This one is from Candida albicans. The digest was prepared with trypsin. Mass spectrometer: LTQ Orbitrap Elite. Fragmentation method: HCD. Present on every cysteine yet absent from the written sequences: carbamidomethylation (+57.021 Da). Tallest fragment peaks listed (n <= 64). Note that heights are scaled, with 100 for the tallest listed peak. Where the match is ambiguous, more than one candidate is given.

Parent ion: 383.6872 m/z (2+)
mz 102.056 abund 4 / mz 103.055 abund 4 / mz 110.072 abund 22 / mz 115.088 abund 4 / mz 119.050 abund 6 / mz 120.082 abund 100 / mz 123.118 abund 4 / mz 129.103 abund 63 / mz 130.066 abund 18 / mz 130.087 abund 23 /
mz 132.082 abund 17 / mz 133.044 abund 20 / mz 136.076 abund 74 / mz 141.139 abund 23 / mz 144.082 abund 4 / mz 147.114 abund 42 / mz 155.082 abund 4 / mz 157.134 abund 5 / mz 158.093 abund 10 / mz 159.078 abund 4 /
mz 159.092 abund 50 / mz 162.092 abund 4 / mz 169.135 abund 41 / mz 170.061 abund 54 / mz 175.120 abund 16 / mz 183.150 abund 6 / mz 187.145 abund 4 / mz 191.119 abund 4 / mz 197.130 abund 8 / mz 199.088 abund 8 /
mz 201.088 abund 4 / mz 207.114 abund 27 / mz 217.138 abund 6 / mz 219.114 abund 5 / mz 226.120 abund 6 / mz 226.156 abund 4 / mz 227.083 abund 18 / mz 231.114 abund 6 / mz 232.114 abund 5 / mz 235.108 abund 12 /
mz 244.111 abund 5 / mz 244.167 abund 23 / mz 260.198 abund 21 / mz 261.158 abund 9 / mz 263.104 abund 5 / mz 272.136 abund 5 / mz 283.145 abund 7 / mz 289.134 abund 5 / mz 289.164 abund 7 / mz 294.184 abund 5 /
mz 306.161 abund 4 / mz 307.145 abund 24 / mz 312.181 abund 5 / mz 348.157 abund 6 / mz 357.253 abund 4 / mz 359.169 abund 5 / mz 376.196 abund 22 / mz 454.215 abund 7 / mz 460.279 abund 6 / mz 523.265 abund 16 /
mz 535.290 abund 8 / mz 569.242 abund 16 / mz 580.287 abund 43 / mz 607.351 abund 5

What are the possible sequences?
#1 WGFSGGR | 0.99

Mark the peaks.
120.08 imm(F)
159.09 imm(W)
580.29 y6
376.20 y4
523.27 y5
175.12 y1
158.09 y1-NH3
289.16 y3
244.11 b2
359.17 y4-NH3
272.14 y3-NH3

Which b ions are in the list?
b2.